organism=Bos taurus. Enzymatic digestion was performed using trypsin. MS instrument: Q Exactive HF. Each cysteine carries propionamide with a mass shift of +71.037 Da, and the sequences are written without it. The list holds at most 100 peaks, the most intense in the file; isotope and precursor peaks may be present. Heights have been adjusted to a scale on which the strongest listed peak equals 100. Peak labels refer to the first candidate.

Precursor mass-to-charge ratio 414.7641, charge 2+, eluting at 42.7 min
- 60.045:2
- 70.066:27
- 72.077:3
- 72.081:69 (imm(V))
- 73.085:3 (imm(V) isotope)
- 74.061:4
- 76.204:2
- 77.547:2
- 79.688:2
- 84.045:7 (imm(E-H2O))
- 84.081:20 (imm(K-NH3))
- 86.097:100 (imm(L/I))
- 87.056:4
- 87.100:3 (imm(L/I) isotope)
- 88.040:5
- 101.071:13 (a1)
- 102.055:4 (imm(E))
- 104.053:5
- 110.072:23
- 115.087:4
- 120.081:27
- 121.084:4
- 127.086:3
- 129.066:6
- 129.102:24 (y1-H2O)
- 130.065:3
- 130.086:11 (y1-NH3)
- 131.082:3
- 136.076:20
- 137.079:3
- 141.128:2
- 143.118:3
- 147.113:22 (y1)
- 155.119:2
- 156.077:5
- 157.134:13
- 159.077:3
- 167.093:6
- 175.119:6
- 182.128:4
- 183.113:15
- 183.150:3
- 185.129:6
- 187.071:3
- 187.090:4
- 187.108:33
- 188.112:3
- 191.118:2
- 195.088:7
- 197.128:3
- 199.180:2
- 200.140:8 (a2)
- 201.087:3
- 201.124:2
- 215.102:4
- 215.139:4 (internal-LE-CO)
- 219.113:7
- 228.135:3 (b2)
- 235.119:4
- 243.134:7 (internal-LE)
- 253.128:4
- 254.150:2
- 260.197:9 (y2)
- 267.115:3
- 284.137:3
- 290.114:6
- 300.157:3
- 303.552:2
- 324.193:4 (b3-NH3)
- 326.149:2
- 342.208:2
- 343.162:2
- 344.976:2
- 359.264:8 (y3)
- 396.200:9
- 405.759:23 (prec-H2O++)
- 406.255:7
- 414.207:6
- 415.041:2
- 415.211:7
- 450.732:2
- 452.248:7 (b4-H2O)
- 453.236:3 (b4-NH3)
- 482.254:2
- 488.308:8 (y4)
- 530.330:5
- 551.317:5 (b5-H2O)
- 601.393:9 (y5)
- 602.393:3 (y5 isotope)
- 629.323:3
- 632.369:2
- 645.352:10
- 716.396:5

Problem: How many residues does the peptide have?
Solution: Peptide length = 7 residues.

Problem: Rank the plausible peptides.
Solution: QVLEVLK
Conf.: confident

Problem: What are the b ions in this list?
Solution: b2.